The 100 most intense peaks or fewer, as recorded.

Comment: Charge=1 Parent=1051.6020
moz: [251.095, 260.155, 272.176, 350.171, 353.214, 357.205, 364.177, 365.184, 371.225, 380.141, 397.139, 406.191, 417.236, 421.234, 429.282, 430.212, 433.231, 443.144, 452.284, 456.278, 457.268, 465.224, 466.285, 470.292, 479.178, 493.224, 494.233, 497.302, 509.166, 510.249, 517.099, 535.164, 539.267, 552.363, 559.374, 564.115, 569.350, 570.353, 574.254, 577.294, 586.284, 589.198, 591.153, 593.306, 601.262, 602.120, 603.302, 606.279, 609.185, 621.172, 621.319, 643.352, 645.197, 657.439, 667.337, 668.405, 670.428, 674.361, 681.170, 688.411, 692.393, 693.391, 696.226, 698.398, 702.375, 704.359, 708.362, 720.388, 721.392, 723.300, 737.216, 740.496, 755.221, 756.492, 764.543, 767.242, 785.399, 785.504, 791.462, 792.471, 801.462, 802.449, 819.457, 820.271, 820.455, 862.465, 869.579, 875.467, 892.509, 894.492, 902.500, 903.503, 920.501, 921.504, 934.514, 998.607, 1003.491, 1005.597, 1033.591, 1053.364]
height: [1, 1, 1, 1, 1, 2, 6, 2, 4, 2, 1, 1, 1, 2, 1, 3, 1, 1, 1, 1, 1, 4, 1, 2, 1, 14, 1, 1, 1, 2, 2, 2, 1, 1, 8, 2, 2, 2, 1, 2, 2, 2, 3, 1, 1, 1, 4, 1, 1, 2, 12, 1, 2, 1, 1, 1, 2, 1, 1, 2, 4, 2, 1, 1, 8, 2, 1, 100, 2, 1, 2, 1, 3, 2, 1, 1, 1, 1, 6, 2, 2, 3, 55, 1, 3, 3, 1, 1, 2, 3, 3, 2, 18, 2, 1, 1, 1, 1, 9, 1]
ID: SYLEKVVTL (0.99)
Modifications: none
Monoisotopic mass: 1050.5961 Da
Matched intensity: 74%
Bonds covered: 7 of 8
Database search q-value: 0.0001
Organism: Homo sapiens
Neutral mass: 1050.595 Da
Assigned peaks:
| m/z | ion |
|---|---|
| 251.095 | b(2) |
| 353.214 | int. LEK-H2O |
| 357.205 | int. EKV |
| 364.177 | b(3) |
| 365.184 | b(3) isotope |
| 371.225 | int. LEK |
| 406.191 | int. YLE |
| 456.278 | int. EKVV |
| 465.224 | a(4) |
| 470.292 | int. LEKV |
| 493.224 | b(4) |
| 494.233 | b(4) isotope |
| 559.374 | y(5) |
| 603.302 | b(5)-H2O |
| 621.319 | b(5) |
| 688.411 | y(6) |
| 692.393 | a(6) |
| 693.391 | a(6) isotope |
| 702.375 | b(6)-H2O |
| 720.388 | b(6) |
| 721.392 | b(6) isotope |
| 791.462 | a(7) |
| 792.471 | a(7) isotope |
| 801.462 | b(7)-H2O |
| 819.457 | b(7) |
| 820.455 | b(7) isotope |
| 892.509 | a(8) |
| 902.500 | b(8)-H2O |
| 903.503 | b(8)-H2O isotope |
| 920.501 | b(8) |
| 921.504 | b(8) isotope |
| 1033.591 | prec-H2O |

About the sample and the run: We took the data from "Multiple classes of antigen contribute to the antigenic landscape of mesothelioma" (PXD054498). The sample was prepared from Homo sapiens. Experimental condition: material: pleural effusion cells; clinical group: epithelioid malignant pleural mesothelioma; extract: HLA class I peptides (W6/32 immunoprecipitation). The peptides were measured without protease digestion. What were the spectra measured on? Bruker Daltonics timsTOF series.